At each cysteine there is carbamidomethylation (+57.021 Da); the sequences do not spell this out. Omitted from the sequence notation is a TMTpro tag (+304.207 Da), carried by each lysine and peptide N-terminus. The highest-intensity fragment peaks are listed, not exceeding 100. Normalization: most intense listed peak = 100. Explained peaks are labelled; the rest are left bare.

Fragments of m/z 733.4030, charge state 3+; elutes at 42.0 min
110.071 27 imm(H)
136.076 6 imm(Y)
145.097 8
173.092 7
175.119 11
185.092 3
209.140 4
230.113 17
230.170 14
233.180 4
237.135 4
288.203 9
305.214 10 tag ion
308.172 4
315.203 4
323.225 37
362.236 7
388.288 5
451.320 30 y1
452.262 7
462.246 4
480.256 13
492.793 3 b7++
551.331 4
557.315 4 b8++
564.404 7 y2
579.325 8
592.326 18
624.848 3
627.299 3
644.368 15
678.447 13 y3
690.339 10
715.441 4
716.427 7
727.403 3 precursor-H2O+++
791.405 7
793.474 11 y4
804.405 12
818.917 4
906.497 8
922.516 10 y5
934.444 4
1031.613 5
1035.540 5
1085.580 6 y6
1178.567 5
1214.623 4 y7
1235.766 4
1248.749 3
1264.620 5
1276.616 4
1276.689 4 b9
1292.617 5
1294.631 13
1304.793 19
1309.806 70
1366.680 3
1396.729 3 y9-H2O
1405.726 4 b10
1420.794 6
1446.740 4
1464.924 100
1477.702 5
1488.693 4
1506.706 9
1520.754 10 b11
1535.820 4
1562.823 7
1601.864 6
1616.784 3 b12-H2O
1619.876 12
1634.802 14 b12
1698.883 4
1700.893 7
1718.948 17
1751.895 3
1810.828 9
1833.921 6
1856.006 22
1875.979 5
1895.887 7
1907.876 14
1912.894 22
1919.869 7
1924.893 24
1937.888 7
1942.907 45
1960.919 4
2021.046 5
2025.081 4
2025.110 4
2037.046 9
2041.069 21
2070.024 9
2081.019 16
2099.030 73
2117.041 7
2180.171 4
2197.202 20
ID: TAGLHVTEYEDNLK
Confidence: 90%
Mods: only the fixed ones
Chemical formula: C85[13C]14H158N20[15N]4O31
Calculated monoisotopic mass: 2197.1876 Da
Bonds covered: 7 of 13
Species: Rattus norvegicus
Residues the ladder does not order: T1-T7

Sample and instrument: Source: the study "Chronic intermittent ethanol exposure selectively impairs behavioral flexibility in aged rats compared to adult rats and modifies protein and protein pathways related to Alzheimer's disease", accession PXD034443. This one is from Rattus norvegicus. Conditions of this sample: material: hippocampus; time: young adult (8 weeks old at start); tmt mix: ethanol gavage and water gavage rats; fraction: 21. The peptides come from proteins digested with trypsin. Recorded on Q Exactive HF.